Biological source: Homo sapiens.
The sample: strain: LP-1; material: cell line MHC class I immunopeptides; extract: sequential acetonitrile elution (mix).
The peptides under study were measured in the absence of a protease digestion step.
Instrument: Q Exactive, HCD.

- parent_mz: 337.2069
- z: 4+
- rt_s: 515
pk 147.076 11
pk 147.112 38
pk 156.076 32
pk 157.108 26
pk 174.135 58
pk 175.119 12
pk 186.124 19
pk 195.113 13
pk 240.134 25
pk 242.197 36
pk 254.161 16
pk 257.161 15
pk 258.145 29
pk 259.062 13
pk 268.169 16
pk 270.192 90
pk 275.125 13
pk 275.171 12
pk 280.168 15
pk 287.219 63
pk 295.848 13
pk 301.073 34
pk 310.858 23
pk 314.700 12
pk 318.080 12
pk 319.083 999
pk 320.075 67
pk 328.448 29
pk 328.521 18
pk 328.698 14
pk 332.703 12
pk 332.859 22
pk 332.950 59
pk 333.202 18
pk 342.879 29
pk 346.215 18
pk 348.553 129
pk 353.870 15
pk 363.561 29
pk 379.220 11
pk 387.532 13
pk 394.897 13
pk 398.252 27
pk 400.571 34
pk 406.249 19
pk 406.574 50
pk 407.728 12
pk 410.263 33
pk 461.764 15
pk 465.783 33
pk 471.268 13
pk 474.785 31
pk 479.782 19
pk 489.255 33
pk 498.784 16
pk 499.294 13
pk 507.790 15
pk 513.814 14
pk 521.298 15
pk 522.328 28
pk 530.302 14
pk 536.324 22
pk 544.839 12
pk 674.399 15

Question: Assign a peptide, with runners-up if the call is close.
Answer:
1. RLQEKRFIQK (99%)

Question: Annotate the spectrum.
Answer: 147.112 [y1], 242.197 [a2], 257.161 [y2-H2O], 258.145 [y2-NH3], 268.169 [y4^2], 270.192 [b2], 275.171 [y2], 332.703 [p-H2O^4], 332.950 [p-NH3^4], 333.202 [p-NH3^4 isotope], 346.215 [y5^2], 398.252 [b3], 400.571 [b9^3], 406.249 [b6^2], 410.263 [y6^2], 465.783 [y7-H2O^2], 471.268 [b7-NH3^2], 474.785 [y7^2], 479.782 [b7^2], 530.302 [y8-NH3^2], 536.324 [b8^2], 674.399 [y5-NH3]

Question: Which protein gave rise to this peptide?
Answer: Abnormal spindle-like microcephaly-associated protein (ASPM, Q8IZT6), residues 3154 to 3163.

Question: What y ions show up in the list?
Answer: y1, y2, y4, y5, y6 and y7.

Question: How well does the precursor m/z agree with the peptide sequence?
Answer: A theoretical m/z of 337.2070 puts the error at -0.4 ppm.

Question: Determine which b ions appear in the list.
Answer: b2, b3, b6, b7, b8 and b9.